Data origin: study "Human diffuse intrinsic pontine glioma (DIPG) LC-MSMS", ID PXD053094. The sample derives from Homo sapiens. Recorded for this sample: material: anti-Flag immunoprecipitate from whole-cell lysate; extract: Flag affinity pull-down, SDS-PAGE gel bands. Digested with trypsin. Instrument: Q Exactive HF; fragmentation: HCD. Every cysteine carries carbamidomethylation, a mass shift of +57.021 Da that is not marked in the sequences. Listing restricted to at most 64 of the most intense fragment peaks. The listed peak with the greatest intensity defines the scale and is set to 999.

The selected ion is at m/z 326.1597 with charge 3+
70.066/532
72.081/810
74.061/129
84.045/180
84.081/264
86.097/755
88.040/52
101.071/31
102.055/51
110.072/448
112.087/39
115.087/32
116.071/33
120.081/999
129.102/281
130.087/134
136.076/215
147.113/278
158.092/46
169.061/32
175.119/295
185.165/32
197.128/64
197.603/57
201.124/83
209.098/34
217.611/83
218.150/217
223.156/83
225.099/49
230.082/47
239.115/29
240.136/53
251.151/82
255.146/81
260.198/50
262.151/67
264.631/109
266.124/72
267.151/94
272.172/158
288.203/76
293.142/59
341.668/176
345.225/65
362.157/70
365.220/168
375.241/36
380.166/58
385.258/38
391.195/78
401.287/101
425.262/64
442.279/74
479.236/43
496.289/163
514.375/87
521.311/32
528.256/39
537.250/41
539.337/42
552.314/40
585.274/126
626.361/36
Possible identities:
1. FFPGHESR: 99%
PTMs: none
Explained intensity: 38%
Bond coverage: 6 of 7
Source protein: U3 small nucleolar RNA-associated protein 4 homolog (UTP4, Q969X6)
Fragment annotation:
70.066/532 = imm. P
72.081/810 = unknown
74.061/129 = unknown
84.045/180 = imm. E-H2O
84.081/264 = unknown
86.097/755 = unknown
88.040/52 = unknown
101.071/31 = unknown
102.055/51 = imm. E
110.072/448 = imm. H
112.087/39 = imm. R-NH3
115.087/32 = unknown
116.071/33 = unknown
120.081/999 = imm. F
129.102/281 = unknown
130.087/134 = unknown
136.076/215 = unknown
147.113/278 = unknown
158.092/46 = y1-NH3+
169.061/32 = unknown
175.119/295 = y1+
185.165/32 = unknown
197.128/64 = unknown
197.603/57 = unknown
201.124/83 = unknown
209.098/34 = unknown
217.611/83 = unknown
218.150/217 = unknown
223.156/83 = unknown
225.099/49 = unknown
230.082/47 = unknown
239.115/29 = unknown
240.136/53 = unknown
251.151/82 = unknown
255.146/81 = unknown
260.198/50 = unknown
262.151/67 = y2+
264.631/109 = y4++
266.124/72 = unknown
267.151/94 = a2+
272.172/158 = unknown
288.203/76 = unknown
293.142/59 = y5++
341.668/176 = y6++
345.225/65 = unknown
362.157/70 = unknown
365.220/168 = unknown
375.241/36 = unknown
380.166/58 = unknown
385.258/38 = unknown
391.195/78 = y3+
401.287/101 = unknown
425.262/64 = unknown
442.279/74 = unknown
479.236/43 = unknown
496.289/163 = unknown
514.375/87 = unknown
521.311/32 = unknown
528.256/39 = y4+
537.250/41 = unknown
539.337/42 = unknown
552.314/40 = unknown
585.274/126 = y5+
626.361/36 = unknown